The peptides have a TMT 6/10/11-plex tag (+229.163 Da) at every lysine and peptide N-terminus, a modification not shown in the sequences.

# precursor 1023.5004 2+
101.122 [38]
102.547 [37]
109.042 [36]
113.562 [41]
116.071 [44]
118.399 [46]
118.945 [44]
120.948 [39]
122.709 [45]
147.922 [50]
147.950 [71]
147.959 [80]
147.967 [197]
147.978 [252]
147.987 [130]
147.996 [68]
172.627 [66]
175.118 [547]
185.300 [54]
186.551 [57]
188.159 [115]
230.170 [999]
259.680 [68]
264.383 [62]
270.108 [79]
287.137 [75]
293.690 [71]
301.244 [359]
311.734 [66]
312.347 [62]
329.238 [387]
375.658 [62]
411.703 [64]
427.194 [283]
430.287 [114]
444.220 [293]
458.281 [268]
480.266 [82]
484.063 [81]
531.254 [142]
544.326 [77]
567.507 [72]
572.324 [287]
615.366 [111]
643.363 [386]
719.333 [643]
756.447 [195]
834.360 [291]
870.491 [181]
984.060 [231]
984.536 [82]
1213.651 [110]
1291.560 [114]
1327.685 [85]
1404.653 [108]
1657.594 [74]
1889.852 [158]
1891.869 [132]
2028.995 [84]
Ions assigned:
175.118	y1 +R
444.220	y4 +PGD
531.254	y5 +S
719.333	y7 +ST
834.360	y8 +D
329.238	b1 +V
458.281	b2 +E
572.324	b3 +N
643.363	b4 +A
756.447	b5 +L
870.491	b6 +N
984.536	b7 +N
1327.685	b10 +LDD
427.194	y4-NH3
301.244	a1
430.287	a2
544.326	a3
615.366	a4
270.108	int(PGD)
230.170	tag ion
Ranking:
1. VENALNNLDDSTSPGDR (99%)
Precursor mass error: -0.1 ppm
Cleavages seen: 12 of 16
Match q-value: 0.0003
Observed mass: 2044.986 Da
Order not fixed by the main ion series: L8-D9, S11-T12, P14-D16

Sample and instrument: This sample is of Canis lupus familiaris origin. Sample conditions: strain: MDCK-II. The sample was digested using trypsin. Mass spectrometer: Orbitrap Fusion Lumos.